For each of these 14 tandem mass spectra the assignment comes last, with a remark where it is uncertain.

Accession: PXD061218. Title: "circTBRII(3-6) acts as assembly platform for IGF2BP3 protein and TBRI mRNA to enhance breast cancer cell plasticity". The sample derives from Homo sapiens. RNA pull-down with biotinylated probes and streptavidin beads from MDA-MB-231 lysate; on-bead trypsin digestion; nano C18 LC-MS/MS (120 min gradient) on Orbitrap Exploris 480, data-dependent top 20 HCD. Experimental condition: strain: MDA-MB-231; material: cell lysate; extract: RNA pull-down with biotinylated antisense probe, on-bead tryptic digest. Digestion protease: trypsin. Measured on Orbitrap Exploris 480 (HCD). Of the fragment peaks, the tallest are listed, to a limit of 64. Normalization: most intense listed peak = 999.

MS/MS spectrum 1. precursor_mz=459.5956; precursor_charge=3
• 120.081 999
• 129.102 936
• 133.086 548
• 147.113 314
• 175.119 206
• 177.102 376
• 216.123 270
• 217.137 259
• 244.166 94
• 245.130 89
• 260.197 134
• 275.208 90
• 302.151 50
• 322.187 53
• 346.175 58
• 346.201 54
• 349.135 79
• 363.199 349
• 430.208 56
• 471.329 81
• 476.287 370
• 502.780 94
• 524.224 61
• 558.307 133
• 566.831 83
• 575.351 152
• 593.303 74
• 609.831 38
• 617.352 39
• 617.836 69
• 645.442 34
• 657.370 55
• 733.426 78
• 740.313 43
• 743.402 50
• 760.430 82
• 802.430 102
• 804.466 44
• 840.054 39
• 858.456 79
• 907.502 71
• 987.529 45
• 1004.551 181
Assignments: y1 175.119, y3 363.199, y4 476.287, y5 575.351, y7 760.430, y8 907.502, y9 1004.551, y9++ 502.780, y10++ 566.831, b2 245.130, b5 617.352, b7 802.430, y3-NH3 346.175, y7-NH3 743.402, y9-NH3 987.529, y10-NH3++ 558.307, a2 217.137, int(PFG) 302.151, int(PFGQ) 430.208, imm(F) 120.081
Peptide candidates:
1. MLKPFGQVISTR [99%]
Elemental formula: C62H105N17O16S
Intensity explained: 49%

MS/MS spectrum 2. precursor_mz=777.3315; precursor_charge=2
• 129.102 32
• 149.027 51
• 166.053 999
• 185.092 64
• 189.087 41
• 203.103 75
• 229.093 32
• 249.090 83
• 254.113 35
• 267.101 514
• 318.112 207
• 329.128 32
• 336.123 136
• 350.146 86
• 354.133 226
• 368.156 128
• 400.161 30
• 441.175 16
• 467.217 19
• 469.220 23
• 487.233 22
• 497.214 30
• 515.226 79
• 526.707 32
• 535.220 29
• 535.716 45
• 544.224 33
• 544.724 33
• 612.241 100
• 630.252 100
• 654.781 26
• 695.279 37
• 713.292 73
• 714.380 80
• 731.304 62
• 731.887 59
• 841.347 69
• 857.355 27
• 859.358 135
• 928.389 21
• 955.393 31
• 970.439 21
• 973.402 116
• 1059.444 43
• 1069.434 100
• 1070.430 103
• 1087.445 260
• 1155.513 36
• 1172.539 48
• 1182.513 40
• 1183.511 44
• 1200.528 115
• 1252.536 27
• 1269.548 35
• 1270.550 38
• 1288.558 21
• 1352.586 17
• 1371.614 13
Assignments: y1 166.053, y2 267.101, y3 354.133, y4 467.217, b3 368.156, b4 515.226, b5 630.252, b6 731.304, b7 859.358, b8 973.402, b9 1087.445, b9++ 544.224, b10 1200.528, y2-H2O 249.090, y3-H2O 336.123, b3-H2O 350.146, b4-H2O 497.214, b5-H2O 612.241, b6-H2O 713.292, b7-H2O 841.347, b8-H2O 955.393, b9-H2O 1069.434, b9-H2O++ 535.220, b9-NH3++ 535.716, b10-H2O 1182.513, b10-NH3 1183.511, b11-H2O 1269.548, a2 203.103, a4 487.233, a9 1059.444, a10 1172.539, int(ST) 189.087, int(NN) 229.093, int(HFD) 400.161, b9++ isotope 544.724, b9-H2O isotope 1070.430, b11-H2O isotope 1270.550
Peptide candidates:
1. ETHFDTQNNISTM(ox) [99%]
Elemental formula: C63H96N18O26S
Intensity explained: 83%
Protein match: ATP-dependent DNA/RNA helicase DHX36 (DHX36, Q9H2U1)

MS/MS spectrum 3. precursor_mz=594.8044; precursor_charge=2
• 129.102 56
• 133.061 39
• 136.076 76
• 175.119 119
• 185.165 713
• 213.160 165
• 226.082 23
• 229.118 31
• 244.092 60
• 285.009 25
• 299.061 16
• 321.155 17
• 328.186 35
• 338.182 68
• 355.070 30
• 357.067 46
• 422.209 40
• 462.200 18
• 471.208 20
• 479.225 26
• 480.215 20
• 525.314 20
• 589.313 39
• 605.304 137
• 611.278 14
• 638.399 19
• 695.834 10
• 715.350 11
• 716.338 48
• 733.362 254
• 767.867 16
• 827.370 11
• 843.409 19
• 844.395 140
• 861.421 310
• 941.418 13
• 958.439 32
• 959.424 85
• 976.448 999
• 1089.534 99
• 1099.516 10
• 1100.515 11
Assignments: y1 175.119, y2 338.182, y5 605.304, y6 733.362, y7 861.421, y8 976.448, y9 1089.534, b2 213.160, b3 328.186, y2-NH3 321.155, y6-NH3 716.338, y7-NH3 844.395, y8-H2O 958.439, y8-NH3 959.424, y8-NH3++ 480.215, a2 185.165, int(QN(-nh3)) 226.082, int(ID) 229.118, int(DQ) 244.092, imm(Y) 136.076
Peptide candidates:
1. VIDQQN(-nh3)GLYR [70%]

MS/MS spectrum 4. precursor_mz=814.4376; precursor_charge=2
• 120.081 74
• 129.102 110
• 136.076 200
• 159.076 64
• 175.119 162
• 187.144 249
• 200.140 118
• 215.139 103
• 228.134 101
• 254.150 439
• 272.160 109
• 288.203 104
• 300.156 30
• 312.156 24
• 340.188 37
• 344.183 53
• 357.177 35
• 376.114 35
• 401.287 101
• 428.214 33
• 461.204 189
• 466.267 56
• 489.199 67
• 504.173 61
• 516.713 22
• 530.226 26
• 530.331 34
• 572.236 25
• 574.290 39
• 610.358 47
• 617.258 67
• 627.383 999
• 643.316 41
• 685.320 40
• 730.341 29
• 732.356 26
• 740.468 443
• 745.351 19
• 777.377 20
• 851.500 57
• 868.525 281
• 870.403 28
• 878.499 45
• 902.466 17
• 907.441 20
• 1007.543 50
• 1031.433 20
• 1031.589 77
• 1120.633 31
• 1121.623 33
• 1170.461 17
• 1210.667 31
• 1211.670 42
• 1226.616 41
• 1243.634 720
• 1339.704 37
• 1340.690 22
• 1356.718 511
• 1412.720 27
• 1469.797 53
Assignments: y1 175.119, y2 288.203, y3 401.287, y4 530.331, y5 627.383, y6 740.468, y7 868.525, y8 1031.589, y10 1243.634, y11 1356.718, y12 1469.797, b2 159.076, b3 272.160, y5-NH3 610.358, y7-NH3 851.500, y10-NH3 1226.616, b3-H2O 254.150, b8-H2O 870.403, int(LPE) 340.188, int(D(-h2o)DY) 376.114, int(LD(-h2o)DY) 489.199, int(D(-h2o)DYQ) 504.173, imm(Y) 136.076
Peptide candidates:
1. ASLLD(-h2o)DYQLPEILR [45%]
2. ASLLDD(-h2o)YQLPEILR [45%]
The site of the modification is ambiguous.
Protein match: ATP-dependent DNA/RNA helicase DHX36 (DHX36, Q9H2U1)

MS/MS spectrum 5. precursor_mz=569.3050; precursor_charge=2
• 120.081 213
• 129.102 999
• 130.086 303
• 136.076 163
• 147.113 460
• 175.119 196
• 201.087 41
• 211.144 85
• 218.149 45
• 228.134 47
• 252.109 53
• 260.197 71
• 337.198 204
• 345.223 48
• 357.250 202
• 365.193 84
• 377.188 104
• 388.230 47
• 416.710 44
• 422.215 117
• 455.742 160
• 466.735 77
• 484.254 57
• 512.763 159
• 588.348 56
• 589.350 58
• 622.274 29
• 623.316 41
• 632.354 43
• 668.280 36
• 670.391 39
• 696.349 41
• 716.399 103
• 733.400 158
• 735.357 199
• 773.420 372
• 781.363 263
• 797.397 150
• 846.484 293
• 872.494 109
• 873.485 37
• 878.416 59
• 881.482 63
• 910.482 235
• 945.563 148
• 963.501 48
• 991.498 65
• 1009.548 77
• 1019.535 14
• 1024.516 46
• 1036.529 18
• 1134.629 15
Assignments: y1 147.113, y2 260.197, y3 357.250, y6 716.399, y7 773.420, y8 910.482, y8++ 455.742, y9++ 484.254, y10 1024.516, y10++ 512.763, b3 228.134, b4 365.193, b5 422.215, b8 781.363, b9 878.416, b10 991.498, y1-H2O 129.102, y1-NH3 130.086, a4 337.198, a10 963.501, int(PL) 211.144, int(GGH) 252.109, imm(F) 120.081
Peptide candidates:
1. LGGHGPS(fo)FPLK [85%]
Elemental formula: C53H80N14O14
Intensity explained: 65%
Protein match: X-ray repair cross-complementing protein 5 (XRCC5, P13010)

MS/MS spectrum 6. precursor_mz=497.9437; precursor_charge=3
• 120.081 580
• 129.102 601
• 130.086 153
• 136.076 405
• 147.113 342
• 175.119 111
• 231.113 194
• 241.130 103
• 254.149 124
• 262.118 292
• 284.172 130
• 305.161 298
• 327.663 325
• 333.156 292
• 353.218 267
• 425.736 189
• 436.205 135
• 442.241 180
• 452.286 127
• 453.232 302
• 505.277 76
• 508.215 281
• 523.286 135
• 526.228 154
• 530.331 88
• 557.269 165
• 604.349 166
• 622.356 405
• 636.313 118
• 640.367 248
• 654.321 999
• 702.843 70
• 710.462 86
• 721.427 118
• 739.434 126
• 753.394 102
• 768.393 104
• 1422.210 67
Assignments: y1 147.113, y2 284.172, y4 442.241, y5 557.269, y6 654.321, y6++ 327.663, y7 753.394, b3 254.149, b4 353.218, b5 452.286, b7 640.367, b8 739.434, y1-H2O 129.102, y1-NH3 130.086, y6-H2O 636.313, b7-H2O 622.356, b8-H2O 721.427, int(PDSAH) 508.215
Peptide candidates:
1. VPGVVSTVVPDSAHK [95%]
2. PVGVVSTVVPDSAHK [5%]
Two adjacent residues could be the other way round.
Elemental formula: C66H110N18O21
Intensity explained: 56%
Protein match: Splicing factor U2AF 65 kDa subunit (U2AF2, P26368)

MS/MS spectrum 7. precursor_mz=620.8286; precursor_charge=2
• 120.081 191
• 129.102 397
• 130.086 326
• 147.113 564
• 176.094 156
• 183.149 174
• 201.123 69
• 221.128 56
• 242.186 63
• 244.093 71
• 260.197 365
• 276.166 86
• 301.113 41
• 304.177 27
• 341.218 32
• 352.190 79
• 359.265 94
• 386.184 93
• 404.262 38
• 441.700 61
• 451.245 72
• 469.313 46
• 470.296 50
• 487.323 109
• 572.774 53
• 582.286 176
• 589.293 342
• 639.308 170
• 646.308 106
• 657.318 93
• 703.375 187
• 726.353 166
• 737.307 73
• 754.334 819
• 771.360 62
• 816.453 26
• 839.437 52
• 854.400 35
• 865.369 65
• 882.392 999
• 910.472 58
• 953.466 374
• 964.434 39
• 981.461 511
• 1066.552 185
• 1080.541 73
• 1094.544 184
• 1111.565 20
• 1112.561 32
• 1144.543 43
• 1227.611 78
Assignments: y1 147.113, y2 260.197, y3 359.265, y4 487.323, b2 304.177, b3 451.245, b4 582.286, b5 639.308, b6 754.334, b7 882.392, b7++ 441.700, b8 981.461, b9 1094.544, y1-H2O 129.102, y1-NH3 130.086, y2-H2O 242.186, y4-H2O 469.313, y4-NH3 470.296, b6-NH3 737.307, b7-NH3 865.369, b8-NH3 964.434, a7 854.400, a8 953.466, a9 1066.552, int(N(deam)Q) 244.093, int(GN(deam)Q) 301.113, int(QVL) 341.218, imm(F) 120.081
Peptide candidates:
1. RFFMGN(deam)QVLK [99%]
Elemental formula: C57H89N15O14S
Intensity explained: 74%
Protein match: X-ray repair cross-complementing protein 5 (XRCC5, P13010)

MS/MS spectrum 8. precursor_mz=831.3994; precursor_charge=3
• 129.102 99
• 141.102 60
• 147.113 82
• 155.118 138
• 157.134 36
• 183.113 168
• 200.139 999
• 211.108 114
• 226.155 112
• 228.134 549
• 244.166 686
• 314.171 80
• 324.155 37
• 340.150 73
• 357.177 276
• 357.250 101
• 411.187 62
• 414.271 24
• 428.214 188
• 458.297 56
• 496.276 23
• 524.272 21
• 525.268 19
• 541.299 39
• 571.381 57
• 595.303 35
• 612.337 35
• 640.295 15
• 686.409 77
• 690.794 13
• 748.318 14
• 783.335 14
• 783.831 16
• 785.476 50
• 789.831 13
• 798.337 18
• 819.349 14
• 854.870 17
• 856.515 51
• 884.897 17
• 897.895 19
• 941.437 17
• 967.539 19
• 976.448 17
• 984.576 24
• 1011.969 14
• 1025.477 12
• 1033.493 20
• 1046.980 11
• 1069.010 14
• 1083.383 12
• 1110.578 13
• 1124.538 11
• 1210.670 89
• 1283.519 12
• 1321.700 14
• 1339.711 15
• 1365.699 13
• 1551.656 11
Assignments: y1 147.113, y2 244.166, y3 357.250, y4 458.297, y5 571.381, y6 686.409, y7 785.476, y8 856.515, y9 984.576, y11 1210.670, y12 1339.711, y17++ 976.448, b2 228.134, b3 357.177, b4 428.214, b5 541.299, b6 612.337, y1-H2O 129.102, y2-H2O 226.155, y9-NH3 967.539, y12-H2O 1321.700, b2-NH3 211.108, b3-NH3 340.150, b4-NH3 411.187, b5-NH3 524.272, b6-NH3 595.303, a2 200.139, int(LEA) 314.171, int(PEQAV) 525.268, int(PEQAVD) 640.295
Peptide candidates:
1. NLEALALDLM(ox)EPEQAVDLTLPK, carrying an iron(III) ion in place of three protons (+52.911 Da) at an undetermined site [90%]
Protein match: X-ray repair cross-complementing protein 6 (XRCC6, P12956)

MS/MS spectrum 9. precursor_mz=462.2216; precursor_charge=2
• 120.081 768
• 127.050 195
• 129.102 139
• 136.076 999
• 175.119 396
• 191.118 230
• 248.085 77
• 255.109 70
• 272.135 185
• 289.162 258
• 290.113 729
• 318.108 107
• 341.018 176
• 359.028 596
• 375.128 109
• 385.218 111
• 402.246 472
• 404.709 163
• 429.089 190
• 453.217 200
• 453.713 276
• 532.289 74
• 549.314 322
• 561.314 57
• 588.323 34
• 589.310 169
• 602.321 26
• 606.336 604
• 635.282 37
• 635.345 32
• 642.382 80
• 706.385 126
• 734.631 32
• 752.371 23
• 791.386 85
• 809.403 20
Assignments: y1 175.119, y2 289.162, y3 402.246, y4 549.314, y5 606.336, b3 318.108, b4 375.128, b6 635.282, y2-NH3 272.135, y3-NH3 385.218, y4-NH3 532.289, y5-NH3 589.310, y6-NH3 752.371, a2 127.050, a3 290.113, prec-H2O++ 453.217, prec-NH3++ 453.713, imm(F) 120.081, imm(Y) 136.076
Peptide candidates:
1. N(-nh3)GYGFINR [55%]

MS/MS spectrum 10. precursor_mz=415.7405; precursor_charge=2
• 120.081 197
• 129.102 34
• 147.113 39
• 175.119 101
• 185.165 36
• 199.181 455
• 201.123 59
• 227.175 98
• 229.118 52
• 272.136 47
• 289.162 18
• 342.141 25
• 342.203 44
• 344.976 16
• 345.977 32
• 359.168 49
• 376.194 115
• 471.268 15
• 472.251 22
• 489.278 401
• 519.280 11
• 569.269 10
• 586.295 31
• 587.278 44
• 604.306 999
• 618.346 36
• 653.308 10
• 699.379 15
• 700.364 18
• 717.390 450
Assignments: y1 175.119, y2 289.162, y3 376.194, y4 489.278, y5 604.306, y6 717.390, b2 227.175, b3 342.203, y2-NH3 272.136, y3-NH3 359.168, y4-H2O 471.268, y4-NH3 472.251, y5-H2O 586.295, y5-NH3 587.278, y6-H2O 699.379, y6-NH3 700.364, a2 199.181, int(LS) 201.123, int(LD) 229.118
Peptide candidates:
1. ILDLSNR [99%]
Elemental formula: C35H63N11O12
Intensity explained: 87%
Protein match: Poly [ADP-ribose] polymerase 1 (PARP1, P09874)

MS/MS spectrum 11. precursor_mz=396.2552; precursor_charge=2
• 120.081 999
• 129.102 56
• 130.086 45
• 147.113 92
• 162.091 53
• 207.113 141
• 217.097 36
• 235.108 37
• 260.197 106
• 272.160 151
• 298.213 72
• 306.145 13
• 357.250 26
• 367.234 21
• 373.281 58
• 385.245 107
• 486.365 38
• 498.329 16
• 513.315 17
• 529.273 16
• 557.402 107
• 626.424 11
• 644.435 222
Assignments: y1 147.113, y2 260.197, y3 373.281, y4 486.365, y5 557.402, y6 644.435, b2 235.108, b3 306.145, y1-H2O 129.102, y1-NH3 130.086, y6-H2O 626.424, b2-H2O 217.097, a2 207.113, int(SAL) 272.160, int(ALL) 298.213, int(SALL) 385.245, imm(F) 120.081
Peptide candidates:
1. FSALLIK [99%]
Elemental formula: C39H66N8O9
Intensity explained: 94%
Protein match: X-ray repair cross-complementing protein 6 (XRCC6, P12956)

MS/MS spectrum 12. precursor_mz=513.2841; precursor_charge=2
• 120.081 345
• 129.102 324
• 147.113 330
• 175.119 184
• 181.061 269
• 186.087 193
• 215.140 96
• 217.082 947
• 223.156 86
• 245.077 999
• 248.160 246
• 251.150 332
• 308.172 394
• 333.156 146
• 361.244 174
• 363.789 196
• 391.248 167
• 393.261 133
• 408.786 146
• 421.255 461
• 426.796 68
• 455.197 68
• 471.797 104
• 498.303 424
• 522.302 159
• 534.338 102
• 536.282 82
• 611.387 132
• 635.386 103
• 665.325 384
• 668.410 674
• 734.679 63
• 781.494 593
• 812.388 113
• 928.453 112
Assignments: y1 147.113, y2 248.160, y3 361.244, y4 498.303, y5 611.387, y6 668.410, y7 781.494, y7++ 391.248, b2 245.077, b6 665.325, y1-H2O 129.102, a2 217.082, int(LT) 215.140, int(IH-CO) 223.156, int(IH) 251.150, int(GIH) 308.172, int(LGIH) 421.255
Peptide candidates:
1. DELGIHLTK [99%]
Elemental formula: C45H76N12O15
Intensity explained: 72%
Protein match: 116 kDa U5 small nuclear ribonucleoprotein component (EFTUD2, Q15029)

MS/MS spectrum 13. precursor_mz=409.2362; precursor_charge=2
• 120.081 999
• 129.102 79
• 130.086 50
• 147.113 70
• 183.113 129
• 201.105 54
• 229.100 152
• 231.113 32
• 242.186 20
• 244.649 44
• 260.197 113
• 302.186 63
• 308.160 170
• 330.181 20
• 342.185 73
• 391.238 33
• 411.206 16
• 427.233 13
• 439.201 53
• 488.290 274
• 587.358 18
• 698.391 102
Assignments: y1 147.113, y2 260.197, y3 391.238, y4 488.290, y4++ 244.649, y5 587.358, b2 231.113, b3 330.181, b4 427.233, y1-H2O 129.102, y1-NH3 130.086, y2-H2O 242.186, a3 302.186, int(T(-h2o)V) 183.113, int(PM-CO) 201.105, int(PM) 229.100, int(PML) 342.185, int(T(-h2o)VPM) 411.206, imm(F) 120.081
Peptide candidates:
1. FT(-h2o)VPMLK [90%]
Elemental formula: C40H64N8O8S
Intensity explained: 87%
Protein match: X-ray repair cross-complementing protein 6 (XRCC6, P12956)

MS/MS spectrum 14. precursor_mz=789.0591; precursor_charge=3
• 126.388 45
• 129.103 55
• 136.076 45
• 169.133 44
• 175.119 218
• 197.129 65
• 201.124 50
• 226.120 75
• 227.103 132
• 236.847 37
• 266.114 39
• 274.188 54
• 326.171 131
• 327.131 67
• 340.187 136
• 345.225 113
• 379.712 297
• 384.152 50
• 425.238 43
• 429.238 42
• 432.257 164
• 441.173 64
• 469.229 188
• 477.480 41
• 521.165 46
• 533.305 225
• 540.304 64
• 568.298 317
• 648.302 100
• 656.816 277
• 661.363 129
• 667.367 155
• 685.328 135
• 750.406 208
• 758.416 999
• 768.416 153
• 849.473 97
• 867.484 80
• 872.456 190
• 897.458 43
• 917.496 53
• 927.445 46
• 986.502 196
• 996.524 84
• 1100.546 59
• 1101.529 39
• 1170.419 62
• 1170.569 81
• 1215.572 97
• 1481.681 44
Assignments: y1 175.119, y2 274.188, y3 345.225, y4 432.257, y5 533.305, y6 661.363, y7 758.416, y7++ 379.712, y8 872.456, y9 986.502, y10 1100.546, y11 1215.572, y12++ 656.816, y13++ 685.328, b2 197.129, b3 326.171, b5 568.298, b6 667.367, b7 768.416, b8 867.484, b9 996.524, y12-NH3++ 648.302, b7-H2O 750.406, b8-H2O 849.473, a2 169.133, a5 540.304, int(VT) 201.124, int(PQ) 226.120, int(PE) 227.103, int(PN(deam)N) 327.131, int(PEI) 340.187, int(GPN(deam)N) 384.152, int(PN(deam)NN) 441.173, int(PEIE) 469.229
Peptide candidates:
1. VPEIEVTVEGPN(deam)NNNPQTSAVR [85%]
2. VPEIEVTVEGPNN(deam)NNPQTSAVR [15%]
The site of the modification is ambiguous.
Elemental formula: C99H161N29O38
Intensity explained: 88%
Protein match: General transcription factor II-I (GTF2I, P78347)